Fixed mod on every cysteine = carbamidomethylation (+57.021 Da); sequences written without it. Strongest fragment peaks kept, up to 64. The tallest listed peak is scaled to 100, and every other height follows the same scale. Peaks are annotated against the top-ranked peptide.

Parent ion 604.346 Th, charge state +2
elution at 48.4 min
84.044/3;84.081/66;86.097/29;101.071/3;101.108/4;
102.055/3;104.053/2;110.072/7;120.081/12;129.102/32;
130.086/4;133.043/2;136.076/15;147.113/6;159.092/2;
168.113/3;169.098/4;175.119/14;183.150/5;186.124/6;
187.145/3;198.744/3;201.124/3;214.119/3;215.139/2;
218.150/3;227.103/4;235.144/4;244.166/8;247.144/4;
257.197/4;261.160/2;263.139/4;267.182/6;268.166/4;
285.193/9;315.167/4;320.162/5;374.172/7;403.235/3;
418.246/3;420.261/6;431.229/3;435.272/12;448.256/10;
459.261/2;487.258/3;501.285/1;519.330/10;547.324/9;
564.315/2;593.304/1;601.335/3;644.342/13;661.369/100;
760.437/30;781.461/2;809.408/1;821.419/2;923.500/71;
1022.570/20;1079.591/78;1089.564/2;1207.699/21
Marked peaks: imm(E-H2O) at 84.044, imm(K-NH3) at 84.081, imm(L/I) at 86.097, a1 at 101.108, imm(E) at 102.055, imm(F) at 120.081, imm(Y) at 136.076, b2-H2O at 168.113, b2-NH3 at 169.098, y1 at 175.119, b2 at 186.124, int. PE at 227.103, int. VY-CO at 235.144, a3 at 257.197, int. FL at 261.160, int. VY at 263.139, b3-H2O at 267.182, b3-NH3 at 268.166, b3 at 285.193, int. GVY at 320.162, int. PEF at 374.172, y3-NH3 at 418.246, a4 at 420.261, b4-NH3 at 431.229, y3 at 435.272, b4 at 448.256, int. VYVP at 459.261, int. PEFL at 487.258, a5 at 519.330, b5 at 547.324, y4 at 564.315, y5-NH3 at 644.342, y5 at 661.369, y6 at 760.437, y7 at 923.500, y8 at 1022.570, y9 at 1079.591
Candidates, best first: {"KGVYVPEFLR": "99%"}
PTMs: none
Formula: C58H90N14O14
Explained intensity: 81%
Bond coverage: 8 of 9
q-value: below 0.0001
Order not fixed by the main ion series: F8-L9

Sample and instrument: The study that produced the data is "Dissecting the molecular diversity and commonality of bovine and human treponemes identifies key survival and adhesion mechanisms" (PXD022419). Experimental condition: organism: Treponema phagedenis; material: cell pellet. The proteins underwent trypsin digestion. The mass spectrometer was Q Exactive.